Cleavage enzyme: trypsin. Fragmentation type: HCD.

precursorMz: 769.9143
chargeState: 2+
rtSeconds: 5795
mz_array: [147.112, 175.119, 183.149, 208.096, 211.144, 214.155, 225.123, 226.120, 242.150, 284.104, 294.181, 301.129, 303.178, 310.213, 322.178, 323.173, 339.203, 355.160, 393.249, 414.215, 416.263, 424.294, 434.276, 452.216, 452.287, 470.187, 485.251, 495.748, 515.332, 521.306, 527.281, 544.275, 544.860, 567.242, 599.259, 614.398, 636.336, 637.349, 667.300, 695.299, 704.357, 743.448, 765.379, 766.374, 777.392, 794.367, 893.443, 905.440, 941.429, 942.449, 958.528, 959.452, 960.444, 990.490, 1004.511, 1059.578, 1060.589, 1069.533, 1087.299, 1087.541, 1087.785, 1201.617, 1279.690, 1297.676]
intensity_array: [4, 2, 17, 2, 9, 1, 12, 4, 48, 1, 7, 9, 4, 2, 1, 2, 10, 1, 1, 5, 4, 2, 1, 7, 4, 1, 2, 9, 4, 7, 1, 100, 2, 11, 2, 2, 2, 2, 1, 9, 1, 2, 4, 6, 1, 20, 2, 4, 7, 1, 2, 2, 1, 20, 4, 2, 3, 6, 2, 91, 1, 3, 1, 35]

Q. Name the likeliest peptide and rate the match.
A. IQPLPPQEDGAVFK
Assignment confidence: 99%

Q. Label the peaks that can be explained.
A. y1 = 147.112; internal PL-CO = 183.149; internal PL = 211.144; a2 = 214.155; b2-NH3 = 225.123; internal QP = 226.120; b2 = 242.150; y2 = 294.181; b3-NH3 = 322.178; internal PPQ = 323.173; b3 = 339.203; internal PQE = 355.160; y3 = 393.249; a4 = 424.294; b4-H2O = 434.276; internal PPQE = 452.216; b4 = 452.287; internal PQED = 470.187; y9^2+ = 495.748; y5 = 521.306; y10^2+ = 544.275; internal PPQED = 567.242; y6 = 636.336; y7 = 765.379; y8 = 893.443; y9 = 990.490; y10-H2O = 1069.533; y10 = 1087.541; y12 = 1297.676

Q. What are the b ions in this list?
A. b2, b3 and b4.